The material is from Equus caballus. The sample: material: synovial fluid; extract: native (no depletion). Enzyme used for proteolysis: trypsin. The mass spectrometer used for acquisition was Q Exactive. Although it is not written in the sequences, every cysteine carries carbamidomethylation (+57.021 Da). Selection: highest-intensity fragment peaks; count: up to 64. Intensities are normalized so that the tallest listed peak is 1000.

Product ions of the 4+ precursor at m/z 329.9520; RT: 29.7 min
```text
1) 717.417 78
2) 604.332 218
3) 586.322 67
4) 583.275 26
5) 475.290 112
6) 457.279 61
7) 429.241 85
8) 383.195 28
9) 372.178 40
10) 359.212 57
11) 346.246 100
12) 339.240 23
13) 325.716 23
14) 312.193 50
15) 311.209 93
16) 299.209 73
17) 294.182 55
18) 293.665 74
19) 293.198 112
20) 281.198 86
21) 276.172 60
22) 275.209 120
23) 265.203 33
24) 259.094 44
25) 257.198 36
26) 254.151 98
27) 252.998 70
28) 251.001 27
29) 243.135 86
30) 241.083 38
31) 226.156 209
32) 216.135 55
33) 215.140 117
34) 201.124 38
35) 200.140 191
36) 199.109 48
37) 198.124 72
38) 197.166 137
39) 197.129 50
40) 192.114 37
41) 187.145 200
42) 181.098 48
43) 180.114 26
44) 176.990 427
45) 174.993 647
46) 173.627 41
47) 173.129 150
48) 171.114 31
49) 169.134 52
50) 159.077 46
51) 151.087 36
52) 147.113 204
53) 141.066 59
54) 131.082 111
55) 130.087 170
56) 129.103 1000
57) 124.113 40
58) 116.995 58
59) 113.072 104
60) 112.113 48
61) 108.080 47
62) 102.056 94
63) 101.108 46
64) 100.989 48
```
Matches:
1. KSLLGTLEEAKK, 99%
Modified residues: none
Chemical formula: C58H105N15O19
Theoretical neutral mass: 1315.7711 Da
Error: +5.9 ppm
Bond coverage: 7 of 11
Source protein: Clusterin (CLU, Q29482)
Protein positions: 67-78
Taxon: Equus caballus
Neutral mass: 1315.779 Da
Ions assigned:
```text
1) 717.417 78 <y6>
2) 604.332 218 <y5>
3) 586.322 67 <y5-H2O>
4) 583.275 26 <?>
5) 475.290 112 <y4>
6) 457.279 61 <y4-H2O>
7) 429.241 85 <y8-H2O++>
8) 383.195 28 <?>
9) 372.178 40 <internal-LEE>
10) 359.212 57 <y6++>
11) 346.246 100 <y3>
12) 339.240 23 <?>
13) 325.716 23 <?>
14) 312.193 50 <b3-NH3>
15) 311.209 93 <b3-H2O>
16) 299.209 73 <?>
17) 294.182 55 <?>
18) 293.665 74 <y5-H2O++>
19) 293.198 112 <?>
20) 281.198 86 <?>
21) 276.172 60 <y10++++>
22) 275.209 120 <y2>
23) 265.203 33 <?>
24) 259.094 44 <?>
25) 257.198 36 <y2-H2O>
26) 254.151 98 <?>
27) 252.998 70 <?>
28) 251.001 27 <?>
29) 243.135 86 <?>
30) 241.083 38 <?>
31) 226.156 209 <?>
32) 216.135 55 <b2>
33) 215.140 117 <?>
34) 201.124 38 <?>
35) 200.140 191 <?>
36) 199.109 48 <b2-NH3>
37) 198.124 72 <b2-H2O>
38) 197.166 137 <?>
39) 197.129 50 <?>
40) 192.114 37 <?>
41) 187.145 200 <?>
42) 181.098 48 <?>
43) 180.114 26 <?>
44) 176.990 427 <?>
45) 174.993 647 <?>
46) 173.627 41 <y3++>
47) 173.129 150 <?>
48) 171.114 31 <?>
49) 169.134 52 <?>
50) 159.077 46 <?>
51) 151.087 36 <?>
52) 147.113 204 <y1>
53) 141.066 59 <?>
54) 131.082 111 <?>
55) 130.087 170 <y1-NH3>
56) 129.103 1000 <y1-H2O>
57) 124.113 40 <?>
58) 116.995 58 <?>
59) 113.072 104 <?>
60) 112.113 48 <?>
61) 108.080 47 <?>
62) 102.056 94 <immonium E>
63) 101.108 46 <a1>
64) 100.989 48 <?>
```